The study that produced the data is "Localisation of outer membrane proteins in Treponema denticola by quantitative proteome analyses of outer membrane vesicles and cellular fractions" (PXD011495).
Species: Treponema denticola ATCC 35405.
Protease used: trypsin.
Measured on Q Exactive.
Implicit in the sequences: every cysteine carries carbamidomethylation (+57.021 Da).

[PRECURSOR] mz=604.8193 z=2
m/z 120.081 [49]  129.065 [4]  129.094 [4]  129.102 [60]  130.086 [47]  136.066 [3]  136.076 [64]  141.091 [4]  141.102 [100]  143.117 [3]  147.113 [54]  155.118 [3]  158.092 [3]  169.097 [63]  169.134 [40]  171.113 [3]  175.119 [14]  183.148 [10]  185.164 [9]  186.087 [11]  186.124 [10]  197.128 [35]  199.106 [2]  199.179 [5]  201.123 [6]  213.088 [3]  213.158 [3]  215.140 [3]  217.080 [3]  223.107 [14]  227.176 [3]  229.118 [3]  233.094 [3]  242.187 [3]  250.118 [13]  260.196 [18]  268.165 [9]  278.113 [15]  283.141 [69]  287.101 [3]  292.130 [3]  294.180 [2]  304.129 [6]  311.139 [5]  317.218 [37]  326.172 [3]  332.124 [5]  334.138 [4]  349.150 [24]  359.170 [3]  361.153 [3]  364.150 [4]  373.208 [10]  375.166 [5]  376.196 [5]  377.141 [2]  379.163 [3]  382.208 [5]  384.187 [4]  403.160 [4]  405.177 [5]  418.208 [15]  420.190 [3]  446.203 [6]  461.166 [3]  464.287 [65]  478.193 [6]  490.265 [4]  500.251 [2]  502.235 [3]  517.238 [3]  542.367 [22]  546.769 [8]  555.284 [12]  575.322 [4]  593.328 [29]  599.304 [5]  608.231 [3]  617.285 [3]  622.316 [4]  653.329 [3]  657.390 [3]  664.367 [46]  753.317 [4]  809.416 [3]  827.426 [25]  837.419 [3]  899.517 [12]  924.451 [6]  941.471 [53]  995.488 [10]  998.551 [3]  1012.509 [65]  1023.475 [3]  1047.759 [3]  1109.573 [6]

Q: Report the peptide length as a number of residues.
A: A total of 11 residues.

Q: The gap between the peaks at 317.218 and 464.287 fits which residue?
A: gap=147.069; residue=phenylalanine (F); residue mass=147.068

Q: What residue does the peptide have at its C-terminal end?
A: The residue is lysine (K).

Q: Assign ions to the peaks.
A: 147.113 y1; 260.196 y2; 317.218 y3; 464.287 y4; 593.328 y5; 664.367 y6; 827.426 y7; 941.471 y8; 1012.509 y9; 555.284 y10^2; 197.128 b2; 268.165 b3; 382.208 b4; 129.102 y1-H2O; 130.086 y1-NH3; 242.187 y2-H2O; 575.322 y5-H2O; 809.416 y7-H2O; 924.451 y8-NH3; 995.488 y9-NH3; 546.769 y10-NH3^2; 169.134 a2; 141.102 int(PA-CO); 143.117 int(GL-CO); 158.092 int(AN-CO); 169.097 int(PA); 171.113 int(GL); 186.087 int(AN); 250.118 int(NY-CO); 278.113 int(NY); 283.141 int(PAN); 334.138 int(EFG); 349.150 int(ANY); 364.150 int(YAE); 405.177 int(AEFG); 420.190 int(ANYA); 446.203 int(PANY); 478.193 int(NYAE); 517.238 int(PANYA); 120.081 imm. F; 136.076 imm. Y

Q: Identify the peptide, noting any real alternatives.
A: VPANYAEFGLK
Probability correct: 99%